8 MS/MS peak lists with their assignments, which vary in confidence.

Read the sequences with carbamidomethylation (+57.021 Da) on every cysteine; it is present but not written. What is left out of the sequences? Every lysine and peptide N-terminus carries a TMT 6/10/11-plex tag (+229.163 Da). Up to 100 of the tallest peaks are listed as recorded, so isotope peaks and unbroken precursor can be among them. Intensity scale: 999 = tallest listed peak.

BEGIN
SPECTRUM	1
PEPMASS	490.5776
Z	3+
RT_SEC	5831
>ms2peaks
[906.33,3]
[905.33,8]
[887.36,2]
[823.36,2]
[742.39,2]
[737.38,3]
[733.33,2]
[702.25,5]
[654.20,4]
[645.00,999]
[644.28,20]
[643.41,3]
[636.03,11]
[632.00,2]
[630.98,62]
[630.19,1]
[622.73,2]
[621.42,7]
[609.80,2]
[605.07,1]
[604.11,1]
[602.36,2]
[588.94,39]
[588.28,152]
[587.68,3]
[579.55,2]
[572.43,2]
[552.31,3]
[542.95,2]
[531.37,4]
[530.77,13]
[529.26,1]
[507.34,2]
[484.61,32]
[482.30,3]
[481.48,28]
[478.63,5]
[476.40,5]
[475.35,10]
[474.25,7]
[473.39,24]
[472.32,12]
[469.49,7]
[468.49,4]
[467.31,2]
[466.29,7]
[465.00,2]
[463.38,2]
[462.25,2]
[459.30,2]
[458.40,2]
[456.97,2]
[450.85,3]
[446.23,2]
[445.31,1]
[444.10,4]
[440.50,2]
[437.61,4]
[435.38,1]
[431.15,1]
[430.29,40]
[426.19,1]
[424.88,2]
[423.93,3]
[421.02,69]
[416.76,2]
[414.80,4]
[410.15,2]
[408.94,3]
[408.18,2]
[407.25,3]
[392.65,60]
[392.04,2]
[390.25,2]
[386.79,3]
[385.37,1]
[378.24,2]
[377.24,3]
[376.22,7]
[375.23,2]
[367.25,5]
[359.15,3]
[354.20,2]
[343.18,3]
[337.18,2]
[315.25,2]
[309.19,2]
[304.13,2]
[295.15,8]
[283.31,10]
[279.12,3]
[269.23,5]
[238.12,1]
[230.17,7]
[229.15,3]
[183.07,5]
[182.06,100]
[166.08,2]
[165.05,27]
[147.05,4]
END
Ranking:
1. HVVGDHADDLY (confidence 99%)
Molecular formula: C62[13C]4H97N16[15N]O21
Taxon: Rattus norvegicus
Observed mass: 1468.711 Da
Ions assigned: 182.06 y1, 392.65 b9 3+, 430.29 b10 3+, 473.39 b7 2+, 484.61 precursor-H2O 3+, 588.28 b9 2+, 645.00 b10 2+

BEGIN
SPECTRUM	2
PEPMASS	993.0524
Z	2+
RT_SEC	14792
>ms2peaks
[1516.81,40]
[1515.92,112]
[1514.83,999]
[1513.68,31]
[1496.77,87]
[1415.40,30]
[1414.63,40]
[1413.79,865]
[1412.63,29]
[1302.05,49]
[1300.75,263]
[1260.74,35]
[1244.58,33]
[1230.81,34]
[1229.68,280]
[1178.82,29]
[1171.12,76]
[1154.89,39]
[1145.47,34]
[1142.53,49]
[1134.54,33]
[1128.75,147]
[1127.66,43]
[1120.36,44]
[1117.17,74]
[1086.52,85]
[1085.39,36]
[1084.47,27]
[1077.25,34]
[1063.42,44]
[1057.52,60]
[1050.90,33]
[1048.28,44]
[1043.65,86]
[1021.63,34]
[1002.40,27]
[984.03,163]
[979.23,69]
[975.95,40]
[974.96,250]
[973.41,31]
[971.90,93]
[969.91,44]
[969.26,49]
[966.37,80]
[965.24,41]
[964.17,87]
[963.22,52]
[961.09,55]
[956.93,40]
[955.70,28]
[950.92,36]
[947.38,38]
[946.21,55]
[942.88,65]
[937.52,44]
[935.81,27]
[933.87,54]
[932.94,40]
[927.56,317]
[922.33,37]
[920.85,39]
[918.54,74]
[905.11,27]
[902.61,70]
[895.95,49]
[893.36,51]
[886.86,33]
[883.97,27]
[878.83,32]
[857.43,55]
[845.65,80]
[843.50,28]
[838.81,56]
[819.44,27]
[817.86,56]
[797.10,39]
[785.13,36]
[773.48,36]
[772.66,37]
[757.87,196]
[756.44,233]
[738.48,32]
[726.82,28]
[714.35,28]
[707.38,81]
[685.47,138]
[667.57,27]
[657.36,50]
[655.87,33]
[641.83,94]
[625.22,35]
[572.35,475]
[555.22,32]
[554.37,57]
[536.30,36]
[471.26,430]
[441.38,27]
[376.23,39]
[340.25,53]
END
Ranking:
1. LNSLGEVDATALTPELL (confidence 99%)
Molecular formula: C85[13C]4H150N19[15N]O30
Observed mass: 1984.090 Da
Ions assigned: 471.26 y4, 554.37 y5-H2O, 572.35 y5, 657.36 b4, 685.47 y6, 738.48 y7-H2O, 756.44 y7, 843.50 b6, 857.43 y8, 984.03 precursor-H2O 2+, 1043.65 y10, 1057.52 b8, 1128.75 b9, 1229.68 b10, 1230.81 b10 13C, 1300.75 b11, 1413.79 b12, 1414.63 b12 13C, 1496.77 b13-H2O, 1514.83 b13, 1515.92 b13 13C

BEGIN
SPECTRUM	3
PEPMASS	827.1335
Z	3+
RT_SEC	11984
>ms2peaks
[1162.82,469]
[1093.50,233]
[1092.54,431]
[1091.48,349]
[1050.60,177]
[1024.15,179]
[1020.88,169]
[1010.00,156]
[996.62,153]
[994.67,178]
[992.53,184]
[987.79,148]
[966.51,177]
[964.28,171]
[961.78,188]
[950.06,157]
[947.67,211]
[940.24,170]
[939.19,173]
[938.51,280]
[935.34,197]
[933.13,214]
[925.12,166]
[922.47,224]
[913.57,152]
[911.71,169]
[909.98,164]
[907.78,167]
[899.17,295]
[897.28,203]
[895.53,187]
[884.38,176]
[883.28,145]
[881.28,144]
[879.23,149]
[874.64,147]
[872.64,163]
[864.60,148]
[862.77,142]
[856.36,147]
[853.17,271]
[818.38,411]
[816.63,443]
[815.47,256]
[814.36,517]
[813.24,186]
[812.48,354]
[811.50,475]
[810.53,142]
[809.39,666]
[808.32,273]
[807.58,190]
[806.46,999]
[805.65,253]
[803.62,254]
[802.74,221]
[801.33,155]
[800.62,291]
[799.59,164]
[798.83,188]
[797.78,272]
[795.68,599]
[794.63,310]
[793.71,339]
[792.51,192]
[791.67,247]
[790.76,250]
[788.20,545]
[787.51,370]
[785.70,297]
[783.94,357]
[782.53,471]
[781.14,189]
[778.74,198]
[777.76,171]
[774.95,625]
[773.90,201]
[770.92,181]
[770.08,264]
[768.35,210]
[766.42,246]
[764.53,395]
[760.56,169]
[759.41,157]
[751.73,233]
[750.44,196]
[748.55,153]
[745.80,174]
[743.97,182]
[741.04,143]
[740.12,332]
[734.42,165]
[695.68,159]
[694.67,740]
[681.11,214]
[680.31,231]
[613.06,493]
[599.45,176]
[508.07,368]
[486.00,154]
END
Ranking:
1. GVGKLTPLYPMLFGGGQER picked at isotope +1 (confidence 90%)
Molecular formula: C108[13C]8H186N26[15N]2O29S
Taxon: Rattus norvegicus
Observed mass: 2478.379 Da (M+1 peak)
Ions assigned: 508.07 b6 2+, 613.06 b8 2+, 694.67 b9 2+, 750.44 y7, 800.62 b4, 913.57 b5, 938.51 b13 2+, 1024.15 b16 2+, 1091.48 y10

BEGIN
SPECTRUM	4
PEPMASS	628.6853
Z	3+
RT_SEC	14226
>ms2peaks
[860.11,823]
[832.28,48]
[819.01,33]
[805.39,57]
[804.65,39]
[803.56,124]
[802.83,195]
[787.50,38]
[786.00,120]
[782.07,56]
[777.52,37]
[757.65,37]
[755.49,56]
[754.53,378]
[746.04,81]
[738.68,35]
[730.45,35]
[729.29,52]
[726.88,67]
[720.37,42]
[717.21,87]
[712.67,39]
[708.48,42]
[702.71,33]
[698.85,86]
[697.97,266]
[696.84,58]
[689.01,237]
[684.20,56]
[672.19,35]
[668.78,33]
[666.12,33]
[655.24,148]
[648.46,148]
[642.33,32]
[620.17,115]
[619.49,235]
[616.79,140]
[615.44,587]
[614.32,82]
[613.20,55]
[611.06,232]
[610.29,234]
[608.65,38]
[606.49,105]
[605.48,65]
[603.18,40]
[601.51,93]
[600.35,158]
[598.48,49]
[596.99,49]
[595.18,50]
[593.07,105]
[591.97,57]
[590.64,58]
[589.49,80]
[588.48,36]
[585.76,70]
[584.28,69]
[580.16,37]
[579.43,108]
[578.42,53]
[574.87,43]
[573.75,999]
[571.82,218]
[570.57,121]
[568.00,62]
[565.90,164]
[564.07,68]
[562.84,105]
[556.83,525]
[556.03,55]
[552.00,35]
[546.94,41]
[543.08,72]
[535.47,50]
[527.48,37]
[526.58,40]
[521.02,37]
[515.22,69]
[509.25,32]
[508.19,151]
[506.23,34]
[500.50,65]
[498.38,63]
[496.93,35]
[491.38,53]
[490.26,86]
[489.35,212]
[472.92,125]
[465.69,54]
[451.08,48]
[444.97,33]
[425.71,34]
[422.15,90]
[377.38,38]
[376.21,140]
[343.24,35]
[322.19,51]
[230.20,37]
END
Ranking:
1. TVSNVISSIVFGERF (confidence 99%)
Molecular formula: C83[13C]4H139N20[15N]O25
Observed mass: 1883.034 Da
Ions assigned: 322.19 y2, 489.35 a3, 508.19 y4, 556.83 b9-H2O 2+, 565.90 b9 2+, 606.49 b10-H2O 2+, 614.32 b4-NH3, 615.44 b10 2+, 655.24 y5, 689.01 b11 2+, 754.53 y6, 755.49 y6 13C, 860.11 b14 2+

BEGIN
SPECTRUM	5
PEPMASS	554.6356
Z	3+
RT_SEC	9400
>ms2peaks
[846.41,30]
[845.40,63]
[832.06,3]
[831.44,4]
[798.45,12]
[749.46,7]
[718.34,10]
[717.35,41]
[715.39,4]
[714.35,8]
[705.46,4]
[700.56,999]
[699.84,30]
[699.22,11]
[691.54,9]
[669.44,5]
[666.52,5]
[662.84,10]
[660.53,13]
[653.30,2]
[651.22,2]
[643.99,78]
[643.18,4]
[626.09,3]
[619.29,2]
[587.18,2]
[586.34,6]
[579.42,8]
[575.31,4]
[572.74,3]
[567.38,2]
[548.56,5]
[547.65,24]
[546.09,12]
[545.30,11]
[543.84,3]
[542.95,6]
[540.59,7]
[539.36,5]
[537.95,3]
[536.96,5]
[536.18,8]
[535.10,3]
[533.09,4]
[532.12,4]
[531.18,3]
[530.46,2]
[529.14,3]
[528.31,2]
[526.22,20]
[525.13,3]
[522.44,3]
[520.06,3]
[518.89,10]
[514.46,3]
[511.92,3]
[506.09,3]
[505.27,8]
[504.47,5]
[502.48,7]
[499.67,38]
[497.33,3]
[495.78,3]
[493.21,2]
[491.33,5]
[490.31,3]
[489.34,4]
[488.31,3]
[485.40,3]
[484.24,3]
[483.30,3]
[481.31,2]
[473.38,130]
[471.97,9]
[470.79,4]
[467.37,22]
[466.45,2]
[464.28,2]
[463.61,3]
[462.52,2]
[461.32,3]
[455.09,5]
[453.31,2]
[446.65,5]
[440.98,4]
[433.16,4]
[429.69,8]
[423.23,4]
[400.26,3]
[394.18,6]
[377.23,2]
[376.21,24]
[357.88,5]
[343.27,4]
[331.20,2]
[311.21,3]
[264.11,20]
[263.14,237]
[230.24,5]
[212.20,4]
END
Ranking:
1. TCPKPDELPF (confidence 80%)
2. something unlisted (confidence 20%)
Observed mass: 1660.885 Da
Ions assigned: 263.14 y2, 376.21 y3, 377.23 y3 13C, 473.38 b4 2+ or b2-H2O, 643.99 b7 2+, 700.56 b8 2+, 717.35 y6, 718.34 y6 13C

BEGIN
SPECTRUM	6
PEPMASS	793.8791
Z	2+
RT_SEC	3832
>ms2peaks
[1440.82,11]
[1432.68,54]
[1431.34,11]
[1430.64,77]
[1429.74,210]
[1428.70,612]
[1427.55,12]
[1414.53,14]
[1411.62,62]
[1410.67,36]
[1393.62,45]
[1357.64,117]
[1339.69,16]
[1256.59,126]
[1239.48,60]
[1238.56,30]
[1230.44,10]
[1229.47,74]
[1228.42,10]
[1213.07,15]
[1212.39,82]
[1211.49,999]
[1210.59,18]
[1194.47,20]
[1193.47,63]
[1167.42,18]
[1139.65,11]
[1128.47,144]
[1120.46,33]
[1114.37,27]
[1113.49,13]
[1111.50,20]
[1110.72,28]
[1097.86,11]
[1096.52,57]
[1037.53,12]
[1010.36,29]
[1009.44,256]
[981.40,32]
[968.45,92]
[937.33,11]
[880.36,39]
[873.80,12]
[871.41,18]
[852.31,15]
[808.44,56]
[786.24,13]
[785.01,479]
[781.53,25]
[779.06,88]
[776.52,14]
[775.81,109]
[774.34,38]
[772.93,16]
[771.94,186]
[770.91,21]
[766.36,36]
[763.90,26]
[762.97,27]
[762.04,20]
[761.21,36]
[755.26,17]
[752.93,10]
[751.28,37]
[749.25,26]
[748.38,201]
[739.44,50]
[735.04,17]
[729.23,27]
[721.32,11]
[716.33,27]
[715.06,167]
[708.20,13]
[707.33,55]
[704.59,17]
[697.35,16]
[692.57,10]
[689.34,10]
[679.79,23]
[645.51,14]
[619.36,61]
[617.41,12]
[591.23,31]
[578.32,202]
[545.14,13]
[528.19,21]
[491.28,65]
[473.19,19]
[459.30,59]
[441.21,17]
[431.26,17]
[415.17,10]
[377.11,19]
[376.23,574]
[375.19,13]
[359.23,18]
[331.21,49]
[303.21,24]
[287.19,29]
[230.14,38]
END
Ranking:
1. TQCCTESDK (confidence 99%)
Molecular formula: C57[13C]8H109N15[15N]2O24S2
Taxon: Rattus norvegicus
Observed mass: 1585.744 Da
Ions assigned: 303.21 a1, 331.21 b1, 376.23 y1, 377.11 y1 13C, 459.30 b2, 491.28 y2, 578.32 y3, 591.23 a3, 619.36 b3, 707.33 y4, 708.20 y4 13C, 785.01 precursor-H2O 2+, 808.44 y5, 880.36 b5, 968.45 y6, 981.40 a6, 1009.44 b6, 1010.36 b6 13C, 1096.52 b7, 1128.47 y7, 1193.47 b8-H2O, 1211.49 b8, 1212.39 b8 13C, 1238.56 y8-H2O, 1239.48 y8-NH3, 1256.59 y8

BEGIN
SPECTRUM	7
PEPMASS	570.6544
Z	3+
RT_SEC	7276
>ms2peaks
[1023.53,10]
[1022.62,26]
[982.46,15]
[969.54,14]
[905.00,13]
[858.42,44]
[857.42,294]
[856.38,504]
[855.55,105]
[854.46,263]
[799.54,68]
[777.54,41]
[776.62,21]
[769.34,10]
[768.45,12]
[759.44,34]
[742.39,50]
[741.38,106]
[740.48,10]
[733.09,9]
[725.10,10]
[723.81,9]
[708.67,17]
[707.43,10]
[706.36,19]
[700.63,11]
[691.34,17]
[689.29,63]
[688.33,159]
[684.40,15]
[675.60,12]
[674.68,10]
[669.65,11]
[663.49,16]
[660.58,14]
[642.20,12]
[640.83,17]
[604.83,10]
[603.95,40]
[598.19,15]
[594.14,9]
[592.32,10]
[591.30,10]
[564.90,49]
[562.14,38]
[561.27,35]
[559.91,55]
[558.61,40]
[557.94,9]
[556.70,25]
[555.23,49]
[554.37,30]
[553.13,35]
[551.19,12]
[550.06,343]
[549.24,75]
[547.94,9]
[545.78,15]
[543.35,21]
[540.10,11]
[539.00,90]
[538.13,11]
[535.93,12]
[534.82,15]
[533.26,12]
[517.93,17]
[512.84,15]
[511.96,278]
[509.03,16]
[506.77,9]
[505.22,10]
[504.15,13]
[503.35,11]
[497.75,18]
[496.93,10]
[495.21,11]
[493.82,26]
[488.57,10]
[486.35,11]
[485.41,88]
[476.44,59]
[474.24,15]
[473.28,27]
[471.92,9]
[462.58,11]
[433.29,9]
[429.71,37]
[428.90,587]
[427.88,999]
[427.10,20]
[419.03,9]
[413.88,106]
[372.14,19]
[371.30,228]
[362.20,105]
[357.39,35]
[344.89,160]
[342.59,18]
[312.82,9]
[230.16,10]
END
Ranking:
1. HTSSVLPAPPFTAR (confidence 99%)
Molecular formula: C75[13C]4H125N20[15N]O21
Taxon: Rattus norvegicus
Observed mass: 1708.941 Da
Ions assigned: 344.89 y6 2+, 362.20 b5-H2O 2+, 371.30 b5 2+ or y7-H2O 2+, 427.88 b6 2+, 485.41 y9 2+, 511.96 b8 2+, 555.23 b3, 688.33 y6, 689.29 y6 13C, 741.38 b5, 854.46 b6, 855.55 b6 13C, 856.38 y8, 857.42 y8 13C, 1022.62 b8, 1023.53 b8 13C

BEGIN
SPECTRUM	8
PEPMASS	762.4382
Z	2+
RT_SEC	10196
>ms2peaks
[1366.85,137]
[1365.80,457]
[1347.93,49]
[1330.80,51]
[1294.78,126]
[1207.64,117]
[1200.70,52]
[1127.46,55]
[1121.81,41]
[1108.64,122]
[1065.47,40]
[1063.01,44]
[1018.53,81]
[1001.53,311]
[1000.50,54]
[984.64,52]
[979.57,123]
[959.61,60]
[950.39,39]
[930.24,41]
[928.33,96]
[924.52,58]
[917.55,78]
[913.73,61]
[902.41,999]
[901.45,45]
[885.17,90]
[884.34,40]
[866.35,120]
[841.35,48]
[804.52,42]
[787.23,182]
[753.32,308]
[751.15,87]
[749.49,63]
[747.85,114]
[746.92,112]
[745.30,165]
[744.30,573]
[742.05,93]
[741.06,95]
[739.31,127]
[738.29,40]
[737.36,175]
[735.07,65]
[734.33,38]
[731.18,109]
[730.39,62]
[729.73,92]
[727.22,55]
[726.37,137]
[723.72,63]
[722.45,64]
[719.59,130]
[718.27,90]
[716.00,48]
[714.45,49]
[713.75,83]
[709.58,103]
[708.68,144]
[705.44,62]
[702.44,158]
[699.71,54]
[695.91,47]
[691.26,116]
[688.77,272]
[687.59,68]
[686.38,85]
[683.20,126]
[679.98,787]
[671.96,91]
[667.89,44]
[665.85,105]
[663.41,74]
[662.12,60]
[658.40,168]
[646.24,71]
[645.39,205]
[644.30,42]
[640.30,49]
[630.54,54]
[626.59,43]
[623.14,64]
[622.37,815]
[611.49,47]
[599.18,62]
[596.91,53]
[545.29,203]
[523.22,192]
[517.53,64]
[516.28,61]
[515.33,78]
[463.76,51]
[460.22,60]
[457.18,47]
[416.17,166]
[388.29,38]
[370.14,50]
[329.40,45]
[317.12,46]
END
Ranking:
1. SVELEDVKF (confidence 99%)
Molecular formula: C64[13C]8H116N12[15N]2O21
Observed mass: 1522.862 Da
Ions assigned: 317.12 b1, 388.29 a2, 416.17 b2, 523.22 y2, 545.29 b3, 622.37 y3, 640.30 b4-H2O, 658.40 b4, 679.98 b8 2+, 737.36 y4, 738.29 y4 13C, 753.32 precursor-H2O 2+, 866.35 y5, 884.34 b6-H2O, 902.41 b6, 979.57 y6, 1001.53 b7, 1108.64 y7, 1207.64 y8, 1330.80 a8

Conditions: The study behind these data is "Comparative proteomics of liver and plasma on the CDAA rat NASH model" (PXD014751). The material is from Rattus norvegicus. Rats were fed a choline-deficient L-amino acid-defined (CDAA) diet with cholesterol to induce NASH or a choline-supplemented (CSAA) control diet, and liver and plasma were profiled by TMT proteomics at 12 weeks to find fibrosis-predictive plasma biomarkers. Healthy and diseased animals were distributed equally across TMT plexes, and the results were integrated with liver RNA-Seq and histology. The proteins were cleaved with trypsin. The mass spectrometer used was Orbitrap Fusion Lumos, with CID as the fragmentation method. The fragment scans are low resolution (about ±0.5 m/z).